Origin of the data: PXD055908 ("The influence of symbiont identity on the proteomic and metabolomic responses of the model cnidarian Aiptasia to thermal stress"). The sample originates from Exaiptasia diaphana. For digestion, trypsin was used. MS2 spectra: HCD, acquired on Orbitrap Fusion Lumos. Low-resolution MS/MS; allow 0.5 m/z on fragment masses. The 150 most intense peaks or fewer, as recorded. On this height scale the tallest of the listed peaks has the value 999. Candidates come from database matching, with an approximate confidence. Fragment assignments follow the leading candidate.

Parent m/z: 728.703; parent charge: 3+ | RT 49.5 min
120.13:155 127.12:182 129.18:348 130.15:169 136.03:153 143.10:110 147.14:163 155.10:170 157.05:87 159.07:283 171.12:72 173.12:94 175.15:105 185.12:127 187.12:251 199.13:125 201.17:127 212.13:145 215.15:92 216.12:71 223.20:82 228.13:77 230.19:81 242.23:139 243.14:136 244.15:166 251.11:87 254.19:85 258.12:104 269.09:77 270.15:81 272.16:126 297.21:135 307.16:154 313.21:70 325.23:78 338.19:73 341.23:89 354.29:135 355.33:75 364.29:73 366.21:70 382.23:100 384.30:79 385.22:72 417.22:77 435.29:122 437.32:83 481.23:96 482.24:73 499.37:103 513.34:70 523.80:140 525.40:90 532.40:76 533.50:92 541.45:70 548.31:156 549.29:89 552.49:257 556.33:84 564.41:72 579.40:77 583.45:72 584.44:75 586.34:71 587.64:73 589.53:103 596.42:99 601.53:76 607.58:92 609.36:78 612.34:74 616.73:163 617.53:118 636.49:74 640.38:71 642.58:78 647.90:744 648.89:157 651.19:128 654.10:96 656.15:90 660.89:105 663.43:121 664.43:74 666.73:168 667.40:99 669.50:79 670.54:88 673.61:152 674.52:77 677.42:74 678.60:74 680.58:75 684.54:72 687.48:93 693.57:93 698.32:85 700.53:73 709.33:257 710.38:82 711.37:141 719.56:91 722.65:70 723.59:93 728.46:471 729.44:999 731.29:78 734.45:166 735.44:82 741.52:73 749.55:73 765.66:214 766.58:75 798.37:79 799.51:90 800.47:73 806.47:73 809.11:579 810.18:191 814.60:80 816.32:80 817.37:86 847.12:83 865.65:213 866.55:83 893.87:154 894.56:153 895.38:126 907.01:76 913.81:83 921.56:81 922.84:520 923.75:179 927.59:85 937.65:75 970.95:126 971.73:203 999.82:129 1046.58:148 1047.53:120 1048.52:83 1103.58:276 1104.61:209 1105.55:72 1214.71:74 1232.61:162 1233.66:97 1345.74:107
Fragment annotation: 647.90 y19^3 | 809.11 y15^2 | 922.84 y18^2 | 129.18 y1-H2O | 159.07 a2 | 1103.58 y10 | 552.49 y10^2 | 709.33 y13^2 | 187.12 b2 | 765.66 y14^2 | 865.65 y16^2 | 1104.61 y10 isotope | 244.15 b3 | 734.45 y6 | 147.14 y1 | 1232.61 y11 | 548.31 y4 | 307.16 y2 | 673.61 y12^2 | 1046.58 y9 | 999.82 y20^2 | 435.29 y3 | 663.43 y5 | 1047.53 y9 isotope | 1345.74 y12 | 1233.66 y11 isotope | 341.23 b4 | 735.44 y6 isotope | 417.22 y3-H2O | 541.45 b12^2
First choice: DAGPGGLSLAIEGPSKADIQC[Carbamidomethyl]K
Reliability: 99%
Theoretical neutral mass: 2183.0892 Da
Intensity explained: 33%
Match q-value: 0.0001
Observed mass: 2183.087 Da
Order taken from the database: D1-A2, P14-K16